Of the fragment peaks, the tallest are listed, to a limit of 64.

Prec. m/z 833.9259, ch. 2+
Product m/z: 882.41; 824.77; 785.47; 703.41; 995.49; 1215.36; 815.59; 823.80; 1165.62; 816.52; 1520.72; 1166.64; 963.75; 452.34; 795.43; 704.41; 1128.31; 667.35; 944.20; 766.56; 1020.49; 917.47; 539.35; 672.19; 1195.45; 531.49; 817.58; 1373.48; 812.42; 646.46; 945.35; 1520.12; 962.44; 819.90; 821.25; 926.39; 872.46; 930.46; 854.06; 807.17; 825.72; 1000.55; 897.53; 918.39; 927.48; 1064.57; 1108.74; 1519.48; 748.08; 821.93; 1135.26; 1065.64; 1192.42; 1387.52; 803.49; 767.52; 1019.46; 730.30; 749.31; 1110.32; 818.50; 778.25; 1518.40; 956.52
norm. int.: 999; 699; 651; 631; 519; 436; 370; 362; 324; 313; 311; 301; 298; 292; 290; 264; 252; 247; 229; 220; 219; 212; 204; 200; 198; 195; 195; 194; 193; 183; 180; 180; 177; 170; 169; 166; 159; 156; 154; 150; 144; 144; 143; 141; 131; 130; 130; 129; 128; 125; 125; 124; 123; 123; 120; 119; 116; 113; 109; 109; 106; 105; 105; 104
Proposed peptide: GIDWSLISQQSSAFK [very strong, 99%]
Chemical formula: C75H115N19O24; Neutral mass: 1665.837 Da; Order taken from the database: G1-W4, S12-A13
Fragment assignments: 452.34 (y4), 539.35 (y5 +S), 667.35 (y6 +Q), 795.43 (y7 +Q), 882.41 (y8 +S), 995.49 (y9 +I), 1108.74 (y10 +L), 1195.45 (y11 +S), 672.19 (b6), 785.47 (b7 +I), 872.46 (b8 +S), 1000.55 (b9 +Q), 1215.36 (b11 +QS), 1373.48 (b13 +SA), 1520.72 (b14 +F), 824.77 (precursor-H2O^2)

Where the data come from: Species listed for the study: Bathymodiolus thermophilus and Bathymodiolus azoricus. Sample conditions: material: gill tissue. Proteins were proteolysed with trypsin. Expect fragment mass errors of up to 0.5 m/z.